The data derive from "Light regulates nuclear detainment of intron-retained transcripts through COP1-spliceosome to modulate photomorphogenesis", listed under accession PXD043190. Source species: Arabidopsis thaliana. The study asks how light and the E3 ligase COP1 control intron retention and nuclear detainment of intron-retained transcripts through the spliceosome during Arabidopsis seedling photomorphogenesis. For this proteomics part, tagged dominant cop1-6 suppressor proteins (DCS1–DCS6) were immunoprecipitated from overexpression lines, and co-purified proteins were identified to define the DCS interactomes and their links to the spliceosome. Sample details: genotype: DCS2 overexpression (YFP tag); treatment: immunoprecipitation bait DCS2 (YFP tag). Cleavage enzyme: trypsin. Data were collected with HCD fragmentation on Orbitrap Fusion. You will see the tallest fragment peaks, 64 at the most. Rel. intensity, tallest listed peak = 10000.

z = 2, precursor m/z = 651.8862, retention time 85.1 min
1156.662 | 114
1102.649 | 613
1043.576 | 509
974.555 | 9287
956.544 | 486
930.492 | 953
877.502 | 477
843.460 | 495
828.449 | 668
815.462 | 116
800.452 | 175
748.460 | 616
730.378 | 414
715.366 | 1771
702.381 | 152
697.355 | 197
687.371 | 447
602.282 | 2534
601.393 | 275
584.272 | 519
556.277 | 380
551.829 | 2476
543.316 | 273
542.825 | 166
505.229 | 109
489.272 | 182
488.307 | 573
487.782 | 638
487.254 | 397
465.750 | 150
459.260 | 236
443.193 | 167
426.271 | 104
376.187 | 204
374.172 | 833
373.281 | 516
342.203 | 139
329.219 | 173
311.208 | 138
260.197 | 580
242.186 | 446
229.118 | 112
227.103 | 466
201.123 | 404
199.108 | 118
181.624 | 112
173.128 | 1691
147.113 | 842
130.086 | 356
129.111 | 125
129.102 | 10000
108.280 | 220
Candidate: SLKPEFIDIIK
Estimated confidence: 99%
Modifications: none; Calculated monoisotopic mass: 1301.7595 Da; Error: -1.3 ppm; Matched intensity: 91%; Bonds covered: 9 of 10; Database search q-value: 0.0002; Source protein: Triosephosphate isomerase, cytosolic (CTIMC, P48491); Measured neutral mass: 1301.758 Da; Specificity: one end was not made by the enzyme; Order not fixed by the main ion series: S1-L2
Explained peaks:
ion	m/z
y1 +K	147.113
y2 +I	260.197
y3 +I	373.281
y4 +D	488.307
y5 +I	601.393
y6 +F	748.460
y7 +E	877.502
y8 +P	974.555
y8 2+	487.782
y9 +K	1102.649
y9 2+	551.829
b2 +SL	201.123
b3 +K	329.219
b4 +P	426.271
b6 +EF	702.381
b7 +I	815.462
b8 +D	930.492
b8 2+	465.750
b9 +I	1043.576
b10 +I	1156.662
y1-H2O	129.102
y1-NH3	130.086
y2-H2O	242.186
y8-H2O	956.544
y9-H2O 2+	542.825
y9-NH3 2+	543.316
b3-H2O	311.208
a2	173.128
int PE-CO	199.108
int PE	227.103
int ID	229.118
int IDI	342.203
int PEF	374.172
int FID	376.187
int PEFI	487.254
int FIDI	489.272
int EFID	505.229
int PEFID	602.282
int PEFIDI	715.366